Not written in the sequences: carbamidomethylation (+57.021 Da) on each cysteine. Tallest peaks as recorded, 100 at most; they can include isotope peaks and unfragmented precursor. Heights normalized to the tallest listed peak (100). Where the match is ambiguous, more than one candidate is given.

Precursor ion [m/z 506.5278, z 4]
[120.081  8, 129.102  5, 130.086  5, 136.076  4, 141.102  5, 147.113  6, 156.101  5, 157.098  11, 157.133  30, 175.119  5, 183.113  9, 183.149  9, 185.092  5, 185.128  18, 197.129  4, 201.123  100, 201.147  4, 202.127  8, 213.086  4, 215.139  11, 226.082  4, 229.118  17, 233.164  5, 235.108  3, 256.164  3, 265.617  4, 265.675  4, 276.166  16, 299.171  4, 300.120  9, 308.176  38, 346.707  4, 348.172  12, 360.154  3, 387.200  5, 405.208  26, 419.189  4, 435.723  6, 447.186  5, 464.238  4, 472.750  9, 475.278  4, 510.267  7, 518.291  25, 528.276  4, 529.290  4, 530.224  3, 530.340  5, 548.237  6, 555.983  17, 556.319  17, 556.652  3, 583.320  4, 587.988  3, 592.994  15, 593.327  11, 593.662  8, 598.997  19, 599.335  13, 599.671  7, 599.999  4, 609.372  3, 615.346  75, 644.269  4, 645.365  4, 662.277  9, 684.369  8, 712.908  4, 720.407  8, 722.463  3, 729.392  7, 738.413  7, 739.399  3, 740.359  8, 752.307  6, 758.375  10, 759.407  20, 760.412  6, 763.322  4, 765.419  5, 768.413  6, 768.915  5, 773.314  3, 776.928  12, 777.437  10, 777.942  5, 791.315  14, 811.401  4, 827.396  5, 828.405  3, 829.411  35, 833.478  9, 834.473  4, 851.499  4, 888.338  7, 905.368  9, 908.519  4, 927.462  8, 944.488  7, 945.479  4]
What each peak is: 147.113 y(1) +K, 530.340 y(4) +NRL, 265.675 y(4)^2+, 645.365 y(5) +D, 759.407 y(6) +N, 944.488 y(8) +GQ, 472.750 y(8)^2+, 529.290 y(9)^2+ +L, 475.278 y(12)^3+ +RPI, 776.928 y(13)^2+ +E, 518.291 y(13)^3+, 833.478 y(14)^2+ +I, 555.983 y(14)^3+, 598.997 y(15)^3+ +E, 229.118 b(2) +DL, 129.102 y(1)-H2O, 130.086 y(1)-NH3, 435.723 y(7)-NH3^2+, 927.462 y(8)-NH3, 464.238 y(8)-NH3^2+, 768.413 y(13)-NH3^2+, 201.123 a(2), 299.171 int LGQ, 528.276 int EIER, 202.127 a(2) iso1, 556.319 y(14)^3+ iso1, 556.652 y(14)^3+ iso2, 599.335 y(15)^3+ iso1, 599.671 y(15)^3+ iso2, 760.412 y(6) iso1, 768.915 y(13)-NH3^2+ iso1, 777.437 y(13)^2+ iso1, 777.942 y(13)^2+ iso2
First choice: DLEIERPILGQNDNRLK, probability 99%
Monoisotopic mass: 2022.0858 Da; Mass error: -1.8 ppm; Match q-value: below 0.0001; Neutral mass: 2022.082 Da; Order not shown by the fragments: D1-L2, R6-I8, G10-Q11, N14-L16
Likely interfering peptide: SPDFTNENPLETR, 3+, precursor 507.24. Ions: 175.119 y(1), 185.092 b(2), 276.166 y(2), 300.120 b(3), 405.208 y(3), 447.186 b(4), 548.237 b(5), 615.346 y(5), 662.277 b(6), 729.392 y(6), 791.315 b(7), 905.368 b(8)

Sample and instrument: Species listed for the study: Homo sapiens and Mus musculus. Conditions of this sample: strain: C57BL/6; material: cerebellum; genotype: Sacs knockout; extract: whole tissue lysate (8 M urea); method: Orbitrap Exploris 480. Digestion enzyme: trypsin. Fragmentation used: HCD.